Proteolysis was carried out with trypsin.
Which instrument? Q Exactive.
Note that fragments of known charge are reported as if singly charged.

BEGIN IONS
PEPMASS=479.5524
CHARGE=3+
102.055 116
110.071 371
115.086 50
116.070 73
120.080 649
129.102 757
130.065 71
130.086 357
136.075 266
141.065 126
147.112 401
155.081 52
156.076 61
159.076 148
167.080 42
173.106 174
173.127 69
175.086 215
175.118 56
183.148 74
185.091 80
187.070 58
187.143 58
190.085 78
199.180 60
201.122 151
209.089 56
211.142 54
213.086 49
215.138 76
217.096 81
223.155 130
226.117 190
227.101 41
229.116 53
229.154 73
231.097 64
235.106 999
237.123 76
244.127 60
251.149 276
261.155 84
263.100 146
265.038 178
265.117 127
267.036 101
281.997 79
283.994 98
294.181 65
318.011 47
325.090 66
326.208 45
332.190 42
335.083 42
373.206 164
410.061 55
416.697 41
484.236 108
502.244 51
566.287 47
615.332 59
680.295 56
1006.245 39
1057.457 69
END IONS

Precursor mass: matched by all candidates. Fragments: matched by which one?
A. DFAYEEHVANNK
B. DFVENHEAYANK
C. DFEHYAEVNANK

Option B: DFVENHEAYANK.

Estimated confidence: very strong, 99%
What each peak is: 147.11 (y1 +K) | 261.16 (y2 +N) | 332.19 (y3 +A) | 566.29 (y5 +AY) | 416.70 (y7(2+) +HE) | 263.10 (b2 +DF) | 129.10 (y1-H2O) | 130.09 (y1-NH3) | 244.13 (y2-NH3) | 1057.46 (y9-H2O) | 235.11 (a2) | 201.12 (internal VE-CO) | 229.12 (internal VE) | 102.06 (immonium E) | 110.07 (immonium H) | 120.08 (immonium F) | 136.08 (immonium Y)